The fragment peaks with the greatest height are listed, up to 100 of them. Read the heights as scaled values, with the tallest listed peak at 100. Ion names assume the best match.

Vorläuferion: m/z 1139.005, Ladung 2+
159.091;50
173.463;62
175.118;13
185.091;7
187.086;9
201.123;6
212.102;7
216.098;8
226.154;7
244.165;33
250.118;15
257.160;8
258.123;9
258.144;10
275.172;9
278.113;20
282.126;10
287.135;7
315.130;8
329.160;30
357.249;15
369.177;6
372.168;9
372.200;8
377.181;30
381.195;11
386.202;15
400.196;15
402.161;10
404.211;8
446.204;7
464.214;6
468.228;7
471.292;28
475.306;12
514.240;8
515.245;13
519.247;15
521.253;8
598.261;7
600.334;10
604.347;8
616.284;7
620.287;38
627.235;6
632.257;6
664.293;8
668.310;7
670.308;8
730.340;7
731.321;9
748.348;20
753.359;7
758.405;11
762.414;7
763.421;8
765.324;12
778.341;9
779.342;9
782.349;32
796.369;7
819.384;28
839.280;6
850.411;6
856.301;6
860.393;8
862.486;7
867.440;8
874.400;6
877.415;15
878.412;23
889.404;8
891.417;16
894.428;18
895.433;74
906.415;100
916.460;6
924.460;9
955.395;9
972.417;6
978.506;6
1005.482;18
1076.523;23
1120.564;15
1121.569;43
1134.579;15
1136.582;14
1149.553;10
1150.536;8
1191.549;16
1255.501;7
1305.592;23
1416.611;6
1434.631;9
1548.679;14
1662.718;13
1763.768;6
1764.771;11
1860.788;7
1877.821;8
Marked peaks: y2 +QK = 275.172 | y3 +E = 404.211 | y5 +TD = 620.287 | y6 +Q = 748.348 | y7 +A = 819.384 | y8 +S = 906.415 | y9 +V = 1005.482 | y10 +A = 1076.523 | y11 +D = 1191.549 | y12 +N = 1305.592 | y13 +E = 1434.631 | y14 +N = 1548.679 | y15 +N = 1662.718 | y16 +T = 1763.768 | y17 +N = 1877.821 | b3 +AAW = 329.160 | b4 +A = 400.196 | b5 +N = 514.240 | b9 = 972.417 | y2-H2O = 257.160 | y2-NH3 = 258.144 | y3-H2O = 386.202 | y6-H2O = 730.340 | y6-NH3 = 731.321 | y13-H2O = 1416.611 | y17-NH3 = 1860.788 | b6-NH3 = 598.261 | b9-NH3 = 955.395 | b12-NH3 = 1255.501 | a4 = 372.200 | internal ANT = 287.135 | internal WAN = 372.168 | W immonium = 159.091 | y16 isotope = 1764.771
Best candidate: AAWANTNNENDAVSAQTDEQK (0.99)
Intensity explained: 39%; Cleavages seen: 16 of 20; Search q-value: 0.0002; Neutral mass: 2275.995 Da; Stretches of unproven order: A1-W3, T17-D18, Q20-K21

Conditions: Digestion enzyme: trypsin. The measurements used Orbitrap Fusion as the mass spectrometer and HCD for fragmentation.